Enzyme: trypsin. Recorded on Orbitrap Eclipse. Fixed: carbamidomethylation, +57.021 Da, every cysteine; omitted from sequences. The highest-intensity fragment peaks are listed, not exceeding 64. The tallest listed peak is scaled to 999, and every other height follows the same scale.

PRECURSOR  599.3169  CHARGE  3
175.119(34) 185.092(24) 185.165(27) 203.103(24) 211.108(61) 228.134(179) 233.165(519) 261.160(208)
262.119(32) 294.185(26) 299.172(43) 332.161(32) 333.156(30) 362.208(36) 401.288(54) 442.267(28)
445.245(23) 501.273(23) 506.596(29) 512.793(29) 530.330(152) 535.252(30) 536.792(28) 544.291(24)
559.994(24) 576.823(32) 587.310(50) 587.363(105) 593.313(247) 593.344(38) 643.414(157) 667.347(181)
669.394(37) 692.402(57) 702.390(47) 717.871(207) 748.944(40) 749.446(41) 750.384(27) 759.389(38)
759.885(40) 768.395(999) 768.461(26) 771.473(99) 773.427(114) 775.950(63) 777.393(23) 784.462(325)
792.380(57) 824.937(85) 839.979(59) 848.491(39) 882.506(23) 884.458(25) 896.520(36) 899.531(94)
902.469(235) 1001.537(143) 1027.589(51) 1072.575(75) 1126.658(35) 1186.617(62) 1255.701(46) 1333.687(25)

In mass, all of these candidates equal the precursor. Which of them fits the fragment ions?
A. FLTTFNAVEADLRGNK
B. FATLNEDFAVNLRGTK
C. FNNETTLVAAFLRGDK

Candidate A. In terms of matched b and y ions, the counts are 17 for A, 1 for B and 2 for C.

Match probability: 99%
Fragment matches: 185.09 TT-18 internal | 203.10 TT internal | 233.17 a2 | 261.16 b2 | 262.12 FN internal | 294.19 y5^2 | 333.16 FNA internal | 362.21 b3 | 445.25 b4-18 | 501.27 y9^2 | 536.79 y10^2 | 587.36 y5 | 593.31 prec-18^3 | 667.35 y12^2 | 702.39 y6 | 717.87 y13^2 | 759.39 b14-18^2 | 759.89 b14-17^2 | 768.40 b14^2 | 773.43 y7 | 777.39 b7-18 | 824.94 y15^2 | 884.46 y8-18 | 902.47 y8 | 1001.54 y9 | 1072.58 y10 | 1186.62 y11 | 1333.69 y12
Probable second peptide in the scan: VQALKEVQQQIELLR, 3+, precursor 599.02. Ions: 175.12 y1 | 228.13 b2 | 299.17 b3 | 401.29 y3 | 530.33 y4 | 643.41 y5 | 669.39 b6 | 768.46 b7 | 771.47 y6 | 896.52 b8 | 899.53 y7 | 1027.59 y8 | 1126.66 y9 | 1255.70 y10